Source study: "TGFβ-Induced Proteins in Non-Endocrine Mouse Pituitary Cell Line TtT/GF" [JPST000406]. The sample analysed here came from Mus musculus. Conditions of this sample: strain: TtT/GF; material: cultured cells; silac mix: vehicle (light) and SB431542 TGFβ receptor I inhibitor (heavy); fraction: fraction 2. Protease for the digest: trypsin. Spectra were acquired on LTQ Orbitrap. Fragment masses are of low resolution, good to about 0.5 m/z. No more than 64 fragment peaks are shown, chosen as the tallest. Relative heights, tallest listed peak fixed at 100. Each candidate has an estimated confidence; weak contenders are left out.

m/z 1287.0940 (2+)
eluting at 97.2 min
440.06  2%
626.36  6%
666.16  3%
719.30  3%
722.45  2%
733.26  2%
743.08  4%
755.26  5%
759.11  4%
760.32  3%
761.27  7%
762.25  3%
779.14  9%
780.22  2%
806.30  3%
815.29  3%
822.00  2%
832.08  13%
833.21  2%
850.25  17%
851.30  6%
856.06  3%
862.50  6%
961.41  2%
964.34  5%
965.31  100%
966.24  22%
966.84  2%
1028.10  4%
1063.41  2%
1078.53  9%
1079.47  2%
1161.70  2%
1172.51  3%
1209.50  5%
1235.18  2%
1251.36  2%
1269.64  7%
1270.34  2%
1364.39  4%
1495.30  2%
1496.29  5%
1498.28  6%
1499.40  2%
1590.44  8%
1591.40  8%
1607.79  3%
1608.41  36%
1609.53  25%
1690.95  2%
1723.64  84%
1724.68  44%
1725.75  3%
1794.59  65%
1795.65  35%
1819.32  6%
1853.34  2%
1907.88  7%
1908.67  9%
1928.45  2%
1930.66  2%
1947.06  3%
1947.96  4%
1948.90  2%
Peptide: C[Carbamidomethyl]GETAFIAPQC[Carbamidomethyl]EMIPIEWVC[Carbamidomethyl]R[Label:13C(6)] [99%]
Modifications: carbamidomethylation on C1, carbamidomethylation on C11, carbamidomethylation on C20 and a heavy SILAC label on R21; Molecular formula: C105[13C]6H171N29O33S4; Calculated mass: 2572.1678 Da; Precursor error: +2.2 ppm; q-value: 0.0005; From protein: Bifunctional phosphoribosylaminoimidazole carboxylase/phosphoribosylaminoimidazole succinocarboxamide synthetase (Paics, Q9DCL9); Protein positions: 81-101; Neutral mass: 2572.173 Da; Stretches of unproven order: C1-T4, P9-E12, P15-I16, V19-R21
Annotation:
440.06  2% = y3+
626.36  6% = y4+
666.16  3% = b6+
719.30  3% = ?
722.45  2% = ?
733.26  2% = ?
743.08  4% = ?
755.26  5% = y5+
759.11  4% = ?
760.32  3% = ?
761.27  7% = b7-H2O+
762.25  3% = b7-H2O+ 13C
779.14  9% = b7+
780.22  2% = b7+ 13C
806.30  3% = ?
815.29  3% = ?
822.00  2% = ?
832.08  13% = b8-H2O+
833.21  2% = b8-H2O+ 13C
850.25  17% = b8+
851.30  6% = ?
856.06  3% = ?
862.50  6% = y13++
961.41  2% = ?
964.34  5% = ?
965.31  100% = y7+
966.24  22% = y7+ 13C
966.84  2% = ?
1028.10  4% = y16++
1063.41  2% = y17++
1078.53  9% = y8+
1079.47  2% = y8+ 13C
1161.70  2% = ?
1172.51  3% = ?
1209.50  5% = y9+
1235.18  2% = ?
1251.36  2% = ?
1269.64  7% = ?
1270.34  2% = ?
1364.39  4% = b12+
1495.30  2% = b13+
1496.29  5% = ?
1498.28  6% = ?
1499.40  2% = ?
1590.44  8% = b14-H2O+
1591.40  8% = b14-H2O+ 13C
1607.79  3% = ?
1608.41  36% = b14+
1609.53  25% = b14+ 13C
1690.95  2% = ?
1723.64  84% = y13+
1724.68  44% = y13+ 13C
1725.75  3% = ?
1794.59  65% = y14+
1795.65  35% = y14+ 13C
1819.32  6% = ?
1853.34  2% = ?
1907.88  7% = y15+
1908.67  9% = ?
1928.45  2% = ?
1930.66  2% = b17-NH3+
1947.06  3% = ?
1947.96  4% = ?
1948.90  2% = ?